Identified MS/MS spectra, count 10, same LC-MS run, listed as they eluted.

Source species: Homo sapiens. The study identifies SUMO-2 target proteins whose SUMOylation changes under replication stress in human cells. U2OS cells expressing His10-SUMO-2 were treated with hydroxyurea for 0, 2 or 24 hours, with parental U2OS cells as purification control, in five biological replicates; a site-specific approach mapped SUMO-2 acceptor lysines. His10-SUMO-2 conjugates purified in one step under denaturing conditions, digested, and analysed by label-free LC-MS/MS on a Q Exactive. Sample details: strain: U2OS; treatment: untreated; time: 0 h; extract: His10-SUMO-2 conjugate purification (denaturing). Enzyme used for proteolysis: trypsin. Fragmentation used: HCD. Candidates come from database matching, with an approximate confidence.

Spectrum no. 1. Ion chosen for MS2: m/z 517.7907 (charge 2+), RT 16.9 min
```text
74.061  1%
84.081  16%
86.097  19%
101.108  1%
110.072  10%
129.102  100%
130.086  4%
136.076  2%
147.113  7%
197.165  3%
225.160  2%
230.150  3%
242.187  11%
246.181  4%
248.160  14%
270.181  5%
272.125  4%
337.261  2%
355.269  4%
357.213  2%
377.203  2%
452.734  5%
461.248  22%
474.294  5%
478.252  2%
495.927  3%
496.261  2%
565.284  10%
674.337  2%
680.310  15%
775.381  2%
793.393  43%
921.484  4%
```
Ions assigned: 147.113 = y1; 248.160 = y2; 377.203 = y3; 478.252 = y4; 565.284 = y5; 680.310 = y6; 793.393 = y7; 921.484 = y8; 461.248 = y8^2; 242.187 = b2; 355.269 = b3; 129.102 = y1-H2O; 130.086 = y1-NH3; 230.150 = y2-H2O; 775.381 = y7-H2O; 452.734 = y8-NH3^2; 225.160 = b2-NH3; 337.261 = b3-H2O; 357.213 = internal KLD; 74.061 = Imm-T; 84.081 = Imm-K-NH3; 86.097 = Imm-L/I; 101.108 = Imm-K
Candidates, best first:
1. IKLDSTETK | high
Calculated mass: 1033.5655 Da; Error: +1.3 ppm; Organism: Homo sapiens

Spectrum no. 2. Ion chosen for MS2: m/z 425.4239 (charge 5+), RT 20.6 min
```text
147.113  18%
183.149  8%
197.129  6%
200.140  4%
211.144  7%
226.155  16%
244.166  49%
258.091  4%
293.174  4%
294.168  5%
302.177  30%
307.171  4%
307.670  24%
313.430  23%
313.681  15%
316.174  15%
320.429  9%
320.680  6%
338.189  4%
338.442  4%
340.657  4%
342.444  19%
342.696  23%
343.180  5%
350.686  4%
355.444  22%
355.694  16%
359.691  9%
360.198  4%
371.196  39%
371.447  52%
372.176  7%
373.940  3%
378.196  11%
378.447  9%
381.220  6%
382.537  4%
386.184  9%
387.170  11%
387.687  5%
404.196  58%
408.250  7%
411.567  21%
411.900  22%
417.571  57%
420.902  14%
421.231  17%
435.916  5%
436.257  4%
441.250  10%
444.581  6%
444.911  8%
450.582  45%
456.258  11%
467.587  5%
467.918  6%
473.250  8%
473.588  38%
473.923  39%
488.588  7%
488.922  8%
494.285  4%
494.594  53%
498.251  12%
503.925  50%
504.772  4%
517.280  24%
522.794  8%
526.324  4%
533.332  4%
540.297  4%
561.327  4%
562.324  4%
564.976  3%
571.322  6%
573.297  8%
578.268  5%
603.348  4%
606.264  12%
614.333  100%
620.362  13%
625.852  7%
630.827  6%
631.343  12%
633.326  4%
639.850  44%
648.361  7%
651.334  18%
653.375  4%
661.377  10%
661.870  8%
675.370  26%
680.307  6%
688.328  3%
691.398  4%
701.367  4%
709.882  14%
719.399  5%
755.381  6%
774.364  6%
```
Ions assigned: 147.113 = y1; 244.166 = y2; 404.196 = y3; 517.280 = y4; 614.333 = y5; 307.670 = y5^2; 774.364 = y6; 387.687 = y6^2; 498.251 = y13^3; 294.168 = b2; 494.285 = b4; 631.343 = b5; 316.174 = b5^2; 359.691 = b6^2; 522.794 = b9^2; 571.322 = b10^2; 381.220 = b10^3; 639.850 = b11^2; 675.370 = b12^2; 450.582 = b12^3; 755.381 = b13^2; 503.925 = b13^3; 226.155 = y2-H2O; 386.184 = y3-H2O; 387.170 = y3-NH3; 307.171 = b5-H2O^2; 350.686 = b6-H2O^2; 603.348 = a5
Candidates, best first:
1. HRLSHSGLRPHAC(+57.02)PLC(+57.02)PK | high
Calculated mass: 2122.0789 Da; Error: +2.0 ppm; Organism: Homo sapiens

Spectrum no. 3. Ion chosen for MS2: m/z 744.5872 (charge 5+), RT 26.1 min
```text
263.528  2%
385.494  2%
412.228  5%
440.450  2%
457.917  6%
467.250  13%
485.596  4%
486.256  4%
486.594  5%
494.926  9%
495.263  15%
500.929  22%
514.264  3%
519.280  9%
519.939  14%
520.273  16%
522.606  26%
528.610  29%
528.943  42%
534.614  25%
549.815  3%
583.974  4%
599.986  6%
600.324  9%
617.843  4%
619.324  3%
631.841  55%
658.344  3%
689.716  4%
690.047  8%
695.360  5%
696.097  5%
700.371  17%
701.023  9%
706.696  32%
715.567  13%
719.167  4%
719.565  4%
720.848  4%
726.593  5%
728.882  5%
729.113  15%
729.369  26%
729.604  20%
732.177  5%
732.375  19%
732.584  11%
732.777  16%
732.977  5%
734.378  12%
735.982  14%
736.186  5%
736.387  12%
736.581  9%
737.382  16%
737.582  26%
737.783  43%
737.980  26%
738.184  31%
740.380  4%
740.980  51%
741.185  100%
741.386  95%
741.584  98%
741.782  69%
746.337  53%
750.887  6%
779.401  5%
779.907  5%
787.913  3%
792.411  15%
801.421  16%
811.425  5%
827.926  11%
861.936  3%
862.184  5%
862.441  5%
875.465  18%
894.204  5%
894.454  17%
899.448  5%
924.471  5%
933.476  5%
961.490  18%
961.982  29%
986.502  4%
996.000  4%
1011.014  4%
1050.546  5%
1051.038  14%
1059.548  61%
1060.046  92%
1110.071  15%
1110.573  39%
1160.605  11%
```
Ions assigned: 412.228 = y3; 924.471 = y8; 811.425 = y16^2; 875.465 = y18^2; 583.974 = y18^3; 961.490 = y20^2; 1011.014 = y21^2; 1059.548 = y22^2; 706.696 = y22^3; 1110.071 = y23^2; 740.380 = y23^3; 1160.605 = y24^2; 631.841 = b12^2; 700.371 = b13^2; 467.250 = b13^3; 750.887 = b14^2; 500.929 = b14^3; 801.421 = b15^2; 534.614 = b15^3; 599.986 = b17^3; 1050.546 = y22-H2O^2; 1051.038 = y22-NH3^2; 495.263 = b5-H2O; 519.280 = b10-NH3^2; 792.411 = b15-H2O^2; 740.980 = parent-H2O^5; 741.185 = parent-NH3^5; 600.324 = b17^3 13C; 741.386 = parent-NH3^5 13C; 741.584 = parent-NH3^5 13C2; 741.782 = parent-NH3^5 13C3; 1060.046 = y22^2 13C
Candidates, best first:
1. GRVAERSQLGAHHTTPVGDGAAGTRGLAAPGSRDHQK | fairly high
Calculated mass: 3717.8908 Da; Error: +2.4 ppm; Organism: Homo sapiens

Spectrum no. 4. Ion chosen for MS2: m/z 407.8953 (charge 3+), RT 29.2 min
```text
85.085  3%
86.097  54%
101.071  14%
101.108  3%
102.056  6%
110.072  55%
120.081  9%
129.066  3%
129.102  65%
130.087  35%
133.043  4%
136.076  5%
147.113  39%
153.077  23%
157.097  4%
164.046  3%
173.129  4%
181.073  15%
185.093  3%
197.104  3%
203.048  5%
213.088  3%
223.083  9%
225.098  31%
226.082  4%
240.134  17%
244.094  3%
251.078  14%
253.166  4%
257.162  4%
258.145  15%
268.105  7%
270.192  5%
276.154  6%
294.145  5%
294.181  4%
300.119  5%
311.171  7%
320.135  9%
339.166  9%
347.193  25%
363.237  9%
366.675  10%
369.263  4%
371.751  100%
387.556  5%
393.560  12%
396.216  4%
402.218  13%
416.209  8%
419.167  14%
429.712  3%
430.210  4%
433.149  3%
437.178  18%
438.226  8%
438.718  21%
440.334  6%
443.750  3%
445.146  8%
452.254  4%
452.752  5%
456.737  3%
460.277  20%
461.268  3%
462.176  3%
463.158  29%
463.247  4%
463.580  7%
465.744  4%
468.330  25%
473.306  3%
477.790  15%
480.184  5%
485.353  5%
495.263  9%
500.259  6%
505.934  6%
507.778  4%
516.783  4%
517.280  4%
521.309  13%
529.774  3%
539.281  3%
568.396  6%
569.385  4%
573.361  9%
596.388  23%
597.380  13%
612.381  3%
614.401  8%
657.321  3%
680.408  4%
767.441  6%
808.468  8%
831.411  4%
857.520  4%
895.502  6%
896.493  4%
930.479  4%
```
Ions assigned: 147.113 = y1; 473.306 = y4; 371.751 = y6^2; 857.520 = y7; 477.790 = y8^2; 521.309 = y9^2; 181.073 = b1; 268.105 = b2; 480.184 = b4; 129.102 = y1-H2O; 130.087 = y1-NH3; 257.162 = y2-H2O; 258.145 = y2-NH3; 612.381 = y5-NH3; 363.237 = y6-NH3^2; 462.176 = b4-H2O; 366.675 = b6-NH3^2; 831.411 = b7-NH3; 416.209 = b7-NH3^2; 930.479 = b8-NH3; 465.744 = b8-NH3^2; 529.774 = b9-NH3^2; 153.077 = a1; 402.218 = parent-NH3^3; 157.097 = internal SP-CO; 185.093 = internal SP; 213.088 = internal PD; 270.192 = internal LR; 300.119 = internal SPD; 369.263 = internal LRV; 468.330 = internal LRVV; 680.408 = internal PDLRVV; 86.097 = Imm-L/I; 101.071 = Imm-Q; 101.108 = Imm-K; 110.072 = Imm-H
Candidates, best first:
1. (+43.01)-HSPDLRVVQK | high
Calculated mass: 1220.6626 Da; Error: +1.2 ppm; Organism: Homo sapiens

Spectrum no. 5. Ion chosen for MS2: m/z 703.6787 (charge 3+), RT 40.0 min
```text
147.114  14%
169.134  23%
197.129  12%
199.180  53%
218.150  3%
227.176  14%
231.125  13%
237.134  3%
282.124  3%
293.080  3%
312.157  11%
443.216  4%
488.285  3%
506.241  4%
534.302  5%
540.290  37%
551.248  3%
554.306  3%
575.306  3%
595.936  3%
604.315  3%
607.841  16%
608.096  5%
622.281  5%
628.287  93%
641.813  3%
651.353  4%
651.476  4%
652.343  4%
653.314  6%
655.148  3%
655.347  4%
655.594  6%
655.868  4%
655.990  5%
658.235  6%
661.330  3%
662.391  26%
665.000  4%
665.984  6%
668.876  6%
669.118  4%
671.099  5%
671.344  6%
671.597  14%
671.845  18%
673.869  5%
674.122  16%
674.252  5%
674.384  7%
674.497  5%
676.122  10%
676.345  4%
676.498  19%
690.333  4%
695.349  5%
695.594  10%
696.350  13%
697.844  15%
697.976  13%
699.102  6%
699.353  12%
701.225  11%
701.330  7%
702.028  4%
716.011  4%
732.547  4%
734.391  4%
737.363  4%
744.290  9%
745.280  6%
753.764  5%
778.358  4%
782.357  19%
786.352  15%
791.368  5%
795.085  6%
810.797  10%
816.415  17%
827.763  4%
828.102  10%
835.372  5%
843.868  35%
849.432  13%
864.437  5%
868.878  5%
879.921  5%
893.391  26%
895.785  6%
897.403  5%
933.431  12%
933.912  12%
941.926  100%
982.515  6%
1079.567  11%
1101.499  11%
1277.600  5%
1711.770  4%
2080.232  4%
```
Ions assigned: 147.114 = y1; 218.150 = y2; 506.241 = y4; 653.314 = y5; 782.357 = y6; 641.813 = y10^2; 786.352 = y12^2; 843.868 = y13^2; 893.391 = y14^2; 595.936 = y14^3; 941.926 = y15^2; 628.287 = y15^3; 665.984 = y16^3; 227.176 = b2; 199.180 = a2; 312.157 = internal PVD
Candidates, best first:
1. LLPVDC(+57.02)ERKTDEFC(+57.02)QAK | high
Calculated mass: 2108.0031 Da; Error: +5.3 ppm; Organism: Homo sapiens

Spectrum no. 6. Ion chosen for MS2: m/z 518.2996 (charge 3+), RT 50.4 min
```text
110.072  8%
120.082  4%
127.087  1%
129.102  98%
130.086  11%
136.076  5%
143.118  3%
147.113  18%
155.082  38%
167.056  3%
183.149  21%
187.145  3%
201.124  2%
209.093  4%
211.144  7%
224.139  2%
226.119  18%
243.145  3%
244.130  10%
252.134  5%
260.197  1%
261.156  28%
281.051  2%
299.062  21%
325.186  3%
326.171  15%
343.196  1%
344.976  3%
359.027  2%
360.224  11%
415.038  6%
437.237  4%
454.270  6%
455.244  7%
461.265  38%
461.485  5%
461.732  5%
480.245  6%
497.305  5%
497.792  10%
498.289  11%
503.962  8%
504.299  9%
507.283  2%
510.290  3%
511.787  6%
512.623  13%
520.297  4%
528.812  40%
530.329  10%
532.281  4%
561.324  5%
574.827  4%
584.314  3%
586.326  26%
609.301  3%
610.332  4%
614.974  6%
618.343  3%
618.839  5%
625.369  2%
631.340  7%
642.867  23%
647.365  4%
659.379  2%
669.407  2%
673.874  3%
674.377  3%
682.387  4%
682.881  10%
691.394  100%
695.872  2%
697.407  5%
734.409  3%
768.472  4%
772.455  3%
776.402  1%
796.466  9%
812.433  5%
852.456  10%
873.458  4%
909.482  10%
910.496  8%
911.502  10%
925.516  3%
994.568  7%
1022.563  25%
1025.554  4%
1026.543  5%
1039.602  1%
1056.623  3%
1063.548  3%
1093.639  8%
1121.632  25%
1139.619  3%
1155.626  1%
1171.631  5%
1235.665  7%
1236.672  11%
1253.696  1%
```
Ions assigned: 147.113 = y1; 261.156 = y2; 360.224 = y3; 530.329 = y5; 659.379 = y6; 772.455 = y7; 1056.623 = y9; 528.812 = y9^2; 586.326 = y10^2; 642.867 = y11^2; 691.394 = y12^2; 461.265 = y12^3; 129.102 = y1-H2O; 130.086 = y1-NH3; 243.145 = y2-H2O; 244.130 = y2-NH3; 343.196 = y3-NH3; 520.297 = y9-NH3^2; 682.387 = y12-H2O^2; 682.881 = y12-NH3^2; 252.134 = b2-NH3; 480.245 = b4-NH3; 1063.548 = b9-NH3; 532.281 = b9-NH3^2; 512.623 = parent-NH3^3; 326.171 = internal PID; 610.332 = internal PIDQR
Candidates, best first:
1. (+43.01)-KPIDQRLEGIVNK | high
Calculated mass: 1551.8733 Da; Error: +2.4 ppm; Organism: Homo sapiens

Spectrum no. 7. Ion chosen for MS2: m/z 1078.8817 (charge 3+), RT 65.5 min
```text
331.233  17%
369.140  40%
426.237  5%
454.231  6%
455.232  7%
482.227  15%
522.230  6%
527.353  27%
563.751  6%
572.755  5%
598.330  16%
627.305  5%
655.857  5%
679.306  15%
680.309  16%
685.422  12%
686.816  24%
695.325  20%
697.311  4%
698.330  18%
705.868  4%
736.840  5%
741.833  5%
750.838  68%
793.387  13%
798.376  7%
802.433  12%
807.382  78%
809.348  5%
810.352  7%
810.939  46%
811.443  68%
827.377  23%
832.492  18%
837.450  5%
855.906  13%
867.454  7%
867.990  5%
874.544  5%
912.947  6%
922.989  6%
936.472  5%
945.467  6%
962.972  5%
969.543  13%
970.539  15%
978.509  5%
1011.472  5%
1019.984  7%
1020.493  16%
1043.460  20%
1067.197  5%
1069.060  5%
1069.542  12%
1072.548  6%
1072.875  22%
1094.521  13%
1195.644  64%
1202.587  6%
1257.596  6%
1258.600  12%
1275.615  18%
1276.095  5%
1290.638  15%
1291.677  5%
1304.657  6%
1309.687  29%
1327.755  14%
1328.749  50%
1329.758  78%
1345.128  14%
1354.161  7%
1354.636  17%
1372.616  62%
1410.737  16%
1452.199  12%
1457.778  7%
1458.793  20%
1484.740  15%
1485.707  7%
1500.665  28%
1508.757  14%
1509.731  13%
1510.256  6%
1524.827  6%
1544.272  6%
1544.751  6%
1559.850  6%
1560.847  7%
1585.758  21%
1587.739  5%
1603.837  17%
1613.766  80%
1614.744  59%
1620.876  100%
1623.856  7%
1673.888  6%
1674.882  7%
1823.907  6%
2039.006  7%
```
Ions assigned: 331.233 = y3; 527.353 = y5; 685.422 = y7; 832.492 = y8; 969.543 = y9; 1195.644 = y11; 598.330 = y11^2; 1309.687 = y12; 1410.737 = y13; 705.868 = y13^2; 1620.876 = y15; 810.939 = y15^2; 627.305 = b5; 698.330 = b6; 827.377 = b7; 1043.460 = b9; 522.230 = b9^2; 572.755 = b10^2; 1257.596 = b11; 1372.616 = b12; 686.816 = b12^2; 1500.665 = b13; 750.838 = b13^2; 1613.766 = b14; 807.382 = b14^2; 855.906 = b15^2; 1823.907 = b16; 962.972 = b17^2; 2039.006 = b18; 1019.984 = b18^2; 1354.161 = b24^2; 1452.199 = b26^2; 1508.757 = b27^2; 1544.272 = b28^2; 1291.677 = y12-H2O; 1603.837 = y15-NH3; 802.433 = y15-NH3^2; 922.989 = y17-NH3^2; 810.352 = b7-NH3; 563.751 = b10-H2O^2; 741.833 = b13-H2O^2; 798.376 = b14-H2O^2; 1011.472 = b18-NH3^2; 1345.128 = b24-H2O^2; 1585.758 = a14; 1072.548 = parent-H2O^3; 1072.875 = parent-NH3^3; 426.237 = internal PLTN; 454.231 = internal DQLP; 811.443 = y15^2 13C; 970.539 = y9 13C; 1020.493 = b18^2 13C; 1258.600 = b11 13C
Candidates, best first:
1. GERHFAESETLDQLPLTNPEHFGTPVIAK with an M+1 precursor | fairly high
Calculated mass: 3232.6153 Da; Organism: Homo sapiens

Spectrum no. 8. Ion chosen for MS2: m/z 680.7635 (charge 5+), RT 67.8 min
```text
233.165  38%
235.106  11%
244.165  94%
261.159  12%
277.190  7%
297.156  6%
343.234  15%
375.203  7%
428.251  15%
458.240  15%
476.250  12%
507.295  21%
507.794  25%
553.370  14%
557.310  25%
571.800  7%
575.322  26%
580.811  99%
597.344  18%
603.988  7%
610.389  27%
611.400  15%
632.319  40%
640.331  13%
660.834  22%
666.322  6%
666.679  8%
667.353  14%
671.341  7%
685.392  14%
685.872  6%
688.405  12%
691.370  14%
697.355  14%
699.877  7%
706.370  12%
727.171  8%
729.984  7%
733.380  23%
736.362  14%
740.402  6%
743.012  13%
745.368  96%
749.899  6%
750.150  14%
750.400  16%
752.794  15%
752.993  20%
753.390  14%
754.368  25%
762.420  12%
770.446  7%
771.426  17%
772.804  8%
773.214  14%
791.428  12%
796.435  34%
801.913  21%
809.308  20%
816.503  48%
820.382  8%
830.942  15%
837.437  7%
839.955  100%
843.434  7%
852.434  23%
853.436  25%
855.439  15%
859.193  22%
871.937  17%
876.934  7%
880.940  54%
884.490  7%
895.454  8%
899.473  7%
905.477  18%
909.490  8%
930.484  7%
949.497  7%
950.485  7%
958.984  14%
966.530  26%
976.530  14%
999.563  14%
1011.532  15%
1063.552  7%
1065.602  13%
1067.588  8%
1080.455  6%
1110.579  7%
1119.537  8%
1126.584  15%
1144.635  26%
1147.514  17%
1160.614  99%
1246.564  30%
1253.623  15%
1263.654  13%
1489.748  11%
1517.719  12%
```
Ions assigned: 244.165 = y2; 343.234 = y3; 553.370 = y5; 277.190 = y5^2; 610.389 = y6; 1011.532 = y10; 1126.584 = y11; 1263.654 = y12; 632.319 = y12^2; 1489.748 = y14; 745.368 = y14^2; 801.913 = y15^2; 852.434 = y16^2; 880.940 = y17^2; 930.484 = y18^2; 958.984 = y19^2; 261.159 = b2; 375.203 = b3; 476.250 = b4; 575.322 = b5; 688.405 = b6; 1144.635 = b10; 685.872 = b12^2; 899.473 = b17^2; 736.362 = y14-H2O^2; 843.434 = y16-H2O^2; 871.937 = y17-H2O^2; 950.485 = y19-NH3^2; 458.240 = b4-H2O; 557.310 = b5-H2O; 770.446 = b7-NH3; 884.490 = b8-NH3; 762.420 = b14-NH3^2; 839.955 = b16-H2O^2; 233.165 = a2; 428.251 = internal NTVI
Candidates, best first:
1. LFNTVIVNKDPELGVGTLPEHDSQDAGPIVPK | high
Calculated mass: 3398.7722 Da; Error: +2.6 ppm; Organism: Homo sapiens

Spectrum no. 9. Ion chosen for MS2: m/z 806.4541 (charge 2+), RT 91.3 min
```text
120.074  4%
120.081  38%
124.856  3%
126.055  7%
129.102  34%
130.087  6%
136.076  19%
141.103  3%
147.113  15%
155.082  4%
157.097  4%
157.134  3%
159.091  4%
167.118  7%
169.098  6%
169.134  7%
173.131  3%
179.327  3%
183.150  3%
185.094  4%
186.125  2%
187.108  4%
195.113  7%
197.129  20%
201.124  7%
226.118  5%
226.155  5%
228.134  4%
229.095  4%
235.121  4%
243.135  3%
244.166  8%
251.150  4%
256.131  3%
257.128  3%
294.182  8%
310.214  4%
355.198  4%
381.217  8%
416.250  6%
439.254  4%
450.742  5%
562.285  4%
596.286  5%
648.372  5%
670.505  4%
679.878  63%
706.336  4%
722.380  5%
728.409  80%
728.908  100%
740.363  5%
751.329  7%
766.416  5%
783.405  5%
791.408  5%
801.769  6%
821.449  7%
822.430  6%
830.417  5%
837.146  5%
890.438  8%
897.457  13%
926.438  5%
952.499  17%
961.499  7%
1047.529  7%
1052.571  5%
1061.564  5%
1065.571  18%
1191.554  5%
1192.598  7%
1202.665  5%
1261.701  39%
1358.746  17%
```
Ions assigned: 147.113 = y1; 294.182 = y2; 381.217 = y3; 722.380 = y6; 821.449 = y7; 952.499 = y8; 1065.571 = y9; 1261.701 = y11; 1358.746 = y12; 679.878 = y12^2; 728.409 = y13^2; 157.097 = b1; 130.087 = y1-NH3; 129.102 = a1; 226.155 = a2; 167.118 = internal PP-CO; 169.098 = internal VS-H2O; 169.134 = internal PV-CO; 187.108 = internal VS; 195.113 = internal PP; 197.129 = internal PV; 228.134 = internal VQ; 310.214 = internal PVI; 120.081 = Imm-F; 728.908 = y13^2 13C
Candidates, best first:
1. (+43.01)-IPPPVIMVQNVSFK | high
Calculated mass: 1610.8854 Da; Error: +5.1 ppm; Organism: Homo sapiens

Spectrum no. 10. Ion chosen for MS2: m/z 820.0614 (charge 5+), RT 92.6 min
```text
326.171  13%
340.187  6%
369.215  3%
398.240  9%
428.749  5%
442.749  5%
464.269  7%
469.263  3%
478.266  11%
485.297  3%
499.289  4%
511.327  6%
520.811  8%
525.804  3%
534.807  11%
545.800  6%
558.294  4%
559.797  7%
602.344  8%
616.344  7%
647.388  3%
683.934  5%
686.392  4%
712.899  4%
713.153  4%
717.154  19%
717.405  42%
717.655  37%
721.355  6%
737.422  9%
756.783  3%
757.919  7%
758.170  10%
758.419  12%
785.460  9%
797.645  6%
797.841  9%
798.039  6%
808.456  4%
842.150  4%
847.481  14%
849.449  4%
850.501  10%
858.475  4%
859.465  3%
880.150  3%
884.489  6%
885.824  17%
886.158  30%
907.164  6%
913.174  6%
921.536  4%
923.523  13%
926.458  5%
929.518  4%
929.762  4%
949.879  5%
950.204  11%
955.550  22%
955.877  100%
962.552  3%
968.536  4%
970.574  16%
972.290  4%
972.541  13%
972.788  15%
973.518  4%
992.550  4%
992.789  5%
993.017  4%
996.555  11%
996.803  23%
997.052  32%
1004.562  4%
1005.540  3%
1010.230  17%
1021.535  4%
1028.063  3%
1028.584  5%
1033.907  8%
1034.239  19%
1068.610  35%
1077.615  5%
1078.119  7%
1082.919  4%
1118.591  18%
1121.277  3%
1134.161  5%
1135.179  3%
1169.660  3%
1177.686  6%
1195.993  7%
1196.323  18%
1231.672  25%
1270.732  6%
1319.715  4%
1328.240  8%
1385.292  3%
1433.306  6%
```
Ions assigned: 785.460 = y6; 683.934 = y10^2; 970.574 = y15^2; 647.388 = y15^3; 1077.615 = y17^2; 1134.161 = y18^2; 1177.686 = y19^2; 1270.732 = y20^2; 847.481 = y20^3; 1328.240 = y21^2; 885.824 = y21^3; 923.523 = y22^3; 1433.306 = y23^2; 955.877 = y23^3; 1010.230 = y24^3; 1033.907 = y25^3; 1082.919 = y26^3; 1195.993 = y29^3; 511.327 = b5; 737.422 = b7; 369.215 = b7^2; 850.501 = b8; 499.289 = b9^2; 1068.610 = b10; 534.807 = b10^2; 1231.672 = b11; 616.344 = b11^2; 1319.715 = y21-NH3^2; 525.804 = b10-H2O^2; 712.899 = b13-NH3^2; 326.171 = internal PLD; 340.187 = internal PEL; 398.240 = internal PTAK; 558.294 = internal PELFA; 721.355 = internal PELFAY; 886.158 = y21^3 13C; 1034.239 = y25^3 13C; 1078.119 = y17^2 13C; 1196.323 = y29^3 13C
Candidates, best first:
1. IPTAKPELFAYPLDWSIVDSILMERRIRPWINKK | fairly high
Calculated mass: 4095.2496 Da; Error: +5.1 ppm; Organism: Homo sapiens